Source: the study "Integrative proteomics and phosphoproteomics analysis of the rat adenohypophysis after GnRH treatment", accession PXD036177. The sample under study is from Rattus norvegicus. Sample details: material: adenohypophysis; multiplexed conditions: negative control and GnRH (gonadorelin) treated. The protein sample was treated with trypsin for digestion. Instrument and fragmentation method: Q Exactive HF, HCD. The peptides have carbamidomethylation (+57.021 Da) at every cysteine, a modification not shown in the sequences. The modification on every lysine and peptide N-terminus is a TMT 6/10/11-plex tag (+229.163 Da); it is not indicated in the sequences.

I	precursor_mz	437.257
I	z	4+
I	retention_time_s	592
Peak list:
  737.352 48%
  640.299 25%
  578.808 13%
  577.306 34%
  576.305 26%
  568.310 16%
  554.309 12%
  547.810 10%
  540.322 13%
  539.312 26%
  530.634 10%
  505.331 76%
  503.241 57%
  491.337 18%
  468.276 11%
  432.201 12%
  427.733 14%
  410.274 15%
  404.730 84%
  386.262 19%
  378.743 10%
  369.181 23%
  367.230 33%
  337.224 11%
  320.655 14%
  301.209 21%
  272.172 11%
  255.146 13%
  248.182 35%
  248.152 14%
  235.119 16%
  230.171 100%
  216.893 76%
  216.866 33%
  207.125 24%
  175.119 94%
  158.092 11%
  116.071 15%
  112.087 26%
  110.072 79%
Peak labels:
  175.119 y1
  272.172 y2
  432.201 y3
  503.241 y4
  640.299 y5
  320.655 y5²⁺
  737.352 y6
  369.181 y6²⁺
  547.810 y7²⁺
  367.230 b1
  468.276 b2
  539.312 b3
  505.331 b5²⁺
  337.224 b5³⁺
  158.092 y1-NH3
  255.146 y2-NH3
  207.125 internal PH-CO
  235.119 internal PH
  110.072 imm(H)
  112.087 imm(R-NH3)
  230.171 cleaved tag
Call: HTALKPHACPR (prob. 99%)
Modifications: only the fixed ones | Matched intensity: 60% | Organism: Rattus norvegicus | Neutral mass: 1744.999 Da